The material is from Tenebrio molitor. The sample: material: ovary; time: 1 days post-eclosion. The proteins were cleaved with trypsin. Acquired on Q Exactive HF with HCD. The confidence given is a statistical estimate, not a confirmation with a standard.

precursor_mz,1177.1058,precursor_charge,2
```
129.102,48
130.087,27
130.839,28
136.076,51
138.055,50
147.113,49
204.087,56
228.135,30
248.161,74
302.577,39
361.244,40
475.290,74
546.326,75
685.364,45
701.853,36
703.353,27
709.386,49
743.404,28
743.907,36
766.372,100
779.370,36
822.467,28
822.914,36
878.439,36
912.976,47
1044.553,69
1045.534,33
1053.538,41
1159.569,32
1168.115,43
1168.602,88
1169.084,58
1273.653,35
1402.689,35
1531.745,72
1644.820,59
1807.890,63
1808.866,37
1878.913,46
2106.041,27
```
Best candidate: AITAGDRPYVTQEELYANLTK
Probability correct: 0.99
Theoretical neutral mass: 2352.1961 Da
Precursor error: +0.4 ppm
Explained intensity: 74%
Protein match: Spectrin alpha chain (GEV33_009626, A0A8J6HEM6)
Residues: 2357-2377
Species: Tenebrio molitor
Stretches of unproven order: A1-D6, P8-V10, T11-Q12
Annotated peaks: 129.102 y1-H2O; 130.087 y1-NH3; 136.076 imm Y; 147.113 y1; 228.135 int. NL; 248.161 y2; 361.244 y3; 475.290 y4; 546.326 y5; 685.364 b7; 701.853 b13^2; 709.386 y6; 766.372 b14^2; 822.467 y7; 822.914 b15^2; 912.976 y15^2; 1044.553 b10; 1053.538 b19^2; 1168.115 prec-H2O^2; 1168.602 prec-NH3^2; 1273.653 b12; 1402.689 b13; 1531.745 b14; 1644.820 b15; 1807.890 b16; 1878.913 b17; 2106.041 b19